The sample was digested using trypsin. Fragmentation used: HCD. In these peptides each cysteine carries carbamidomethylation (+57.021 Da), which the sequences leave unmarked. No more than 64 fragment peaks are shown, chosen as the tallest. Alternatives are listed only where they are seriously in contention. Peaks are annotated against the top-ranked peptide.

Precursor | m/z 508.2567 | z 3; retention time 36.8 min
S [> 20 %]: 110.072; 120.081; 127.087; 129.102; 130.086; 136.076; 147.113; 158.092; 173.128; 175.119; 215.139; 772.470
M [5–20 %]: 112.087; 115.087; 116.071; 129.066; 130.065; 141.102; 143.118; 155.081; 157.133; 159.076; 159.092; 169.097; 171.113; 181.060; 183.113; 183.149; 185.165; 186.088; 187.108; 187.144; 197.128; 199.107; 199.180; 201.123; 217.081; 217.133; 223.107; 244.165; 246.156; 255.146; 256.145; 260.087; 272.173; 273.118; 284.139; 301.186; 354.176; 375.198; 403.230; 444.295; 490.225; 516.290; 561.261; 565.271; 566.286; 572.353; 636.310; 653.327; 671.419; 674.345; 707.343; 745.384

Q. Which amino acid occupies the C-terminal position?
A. R (arginine).

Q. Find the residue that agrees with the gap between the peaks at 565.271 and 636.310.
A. With a residue mass of 71.037, alanine (A) matches the gap of 71.039.

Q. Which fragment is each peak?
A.
y1	175.119
H immonium	110.072
y1-NH3	158.092
b7	636.310
y2	246.156
y5	561.261
b6	565.271
b8	707.343
y3	375.198
y6	674.345
R-NH3 immonium	112.087
y4	490.225
b8²⁺	354.176
y7	745.384

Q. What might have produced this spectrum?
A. HAGDLAAAAALADEAR
Confidence: 0.99
Probably co-isolated: FPTVQGIVR, charge 2, m/z 508.80; its peaks: y4 444.295, y5 572.353, y6 671.419, y7 772.470